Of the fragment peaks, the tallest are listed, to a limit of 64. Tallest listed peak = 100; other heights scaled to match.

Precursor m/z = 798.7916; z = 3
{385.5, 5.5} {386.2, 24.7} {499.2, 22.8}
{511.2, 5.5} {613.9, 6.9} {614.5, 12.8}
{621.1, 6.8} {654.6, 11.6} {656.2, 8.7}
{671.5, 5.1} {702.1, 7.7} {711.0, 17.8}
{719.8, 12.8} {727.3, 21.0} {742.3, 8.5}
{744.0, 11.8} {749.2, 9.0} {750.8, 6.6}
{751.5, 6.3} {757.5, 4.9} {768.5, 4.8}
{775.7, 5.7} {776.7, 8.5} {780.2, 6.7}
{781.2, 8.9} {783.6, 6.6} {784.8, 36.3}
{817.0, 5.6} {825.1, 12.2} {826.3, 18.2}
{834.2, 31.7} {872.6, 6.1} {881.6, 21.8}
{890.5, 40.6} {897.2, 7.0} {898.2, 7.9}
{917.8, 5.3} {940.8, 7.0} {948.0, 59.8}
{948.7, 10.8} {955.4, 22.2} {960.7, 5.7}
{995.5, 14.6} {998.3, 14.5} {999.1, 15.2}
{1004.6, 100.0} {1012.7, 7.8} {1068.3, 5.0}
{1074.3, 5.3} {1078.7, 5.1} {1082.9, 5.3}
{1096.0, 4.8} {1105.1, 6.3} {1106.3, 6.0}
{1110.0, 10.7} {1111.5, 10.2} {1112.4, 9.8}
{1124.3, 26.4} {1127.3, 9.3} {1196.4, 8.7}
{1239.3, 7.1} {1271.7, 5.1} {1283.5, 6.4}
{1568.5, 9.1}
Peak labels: 386.2 y4 | 499.2 y5 | 727.3 y7 | 826.3 y8 | 955.4 y9 | 1283.5 y12 | 749.2 y14^2 | 1012.7 y19^2 | 656.2 b6 | 897.2 b8 | 998.3 b9 | 1111.5 b10 | 784.8 b14^2 | 834.2 b15^2 | 890.5 b16^2 | 948.7 b17^2 | 1004.6 b18^2 | 775.7 b14-H2O^2 | 1124.3 b21^2 or y21-H2O^2
Best hit: EQLLTAIQTLQSLEVIDLPAAK, 0.99
Modifications: none; Molecular formula: C107H184N26O35; Error: +4.7 ppm; Share of listed intensity explained: 50%; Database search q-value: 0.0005; From protein: V/A-type H+-transporting ATPase subunit I (C8U37_101249, A0A2T5IRF8); Taxon: Trichococcus patagoniensis; Residues the ladder does not order: E1-L3, L4-A6, I7-Q8, Q11-L13, P19-K22

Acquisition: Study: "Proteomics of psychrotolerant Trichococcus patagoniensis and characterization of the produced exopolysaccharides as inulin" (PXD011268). Material from Trichococcus patagoniensis was analysed. Sample conditions: strain: DSM 18806T; material: cells; treatment: growth at 30 °C; extract: French press lysate, in-gel tryptic digest; fraction: gel slice b. Proteins were cut into peptides with trypsin. The instrument in this experiment was LTQ Orbitrap; ions were fragmented by CID. Expect fragment mass errors of up to 0.5 m/z.